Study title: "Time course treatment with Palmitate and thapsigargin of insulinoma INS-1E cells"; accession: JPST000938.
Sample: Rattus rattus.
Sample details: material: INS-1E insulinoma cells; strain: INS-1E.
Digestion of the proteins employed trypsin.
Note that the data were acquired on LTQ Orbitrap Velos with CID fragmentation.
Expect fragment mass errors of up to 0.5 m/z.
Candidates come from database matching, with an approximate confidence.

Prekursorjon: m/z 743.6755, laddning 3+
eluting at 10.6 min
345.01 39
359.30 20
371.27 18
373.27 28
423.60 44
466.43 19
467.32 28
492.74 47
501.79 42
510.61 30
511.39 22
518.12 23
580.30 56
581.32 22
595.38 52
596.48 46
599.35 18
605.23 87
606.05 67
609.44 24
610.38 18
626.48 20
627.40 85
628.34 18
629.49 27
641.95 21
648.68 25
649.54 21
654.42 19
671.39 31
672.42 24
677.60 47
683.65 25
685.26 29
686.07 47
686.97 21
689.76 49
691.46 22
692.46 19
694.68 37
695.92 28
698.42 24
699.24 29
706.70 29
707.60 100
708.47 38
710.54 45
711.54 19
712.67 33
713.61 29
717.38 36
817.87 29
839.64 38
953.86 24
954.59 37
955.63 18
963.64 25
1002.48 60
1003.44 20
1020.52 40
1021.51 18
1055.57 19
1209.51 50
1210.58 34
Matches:
1. (itraq8)-C(cam)DHESSPGTDEDK(itraq8)SG (near certain, 99%)
Precursor mass error: -3.0 ppm | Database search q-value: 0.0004 | Neutral mass: 2228.005 Da
Identified fragments:
345.01 39 "?"
359.30 20 "b3^2"
371.27 18 "?"
373.27 28 "?"
423.60 44 "?"
466.43 19 "?"
467.32 28 "b5^2"
492.74 47 "?"
501.79 42 "?"
510.61 30 "?"
511.39 22 "?"
518.12 23 "?"
580.30 56 "b2"
581.32 22 "b2 isotope"
595.38 52 "y3"
596.48 46 "?"
599.35 18 "?"
605.23 87 "y9^2"
606.05 67 "?"
609.44 24 "?"
610.38 18 "?"
626.48 20 "?"
627.40 85 "?"
628.34 18 "?"
629.49 27 "b9-18^2"
641.95 21 "?"
648.68 25 "?"
649.54 21 "?"
654.42 19 "?"
671.39 31 "?"
672.42 24 "?"
677.60 47 "?"
683.65 25 "?"
685.26 29 "?"
686.07 47 "?"
686.97 21 "?"
689.76 49 "?"
691.46 22 "?"
692.46 19 "?"
694.68 37 "?"
695.92 28 "?"
698.42 24 "?"
699.24 29 "?"
706.70 29 "?"
707.60 100 "?"
708.47 38 "?"
710.54 45 "y4"
711.54 19 "y4 isotope"
712.67 33 "?"
713.61 29 "?"
717.38 36 "b3"
817.87 29 "b12^2"
839.64 38 "y5"
953.86 24 "?"
954.59 37 "y6"
955.63 18 "y6 isotope"
963.64 25 "?"
1002.48 60 "b6-18"
1003.44 20 "b6-18 isotope"
1020.52 40 "b6"
1021.51 18 "b6 isotope"
1055.57 19 "y7"
1209.51 50 "y9"
1210.58 34 "y9 isotope"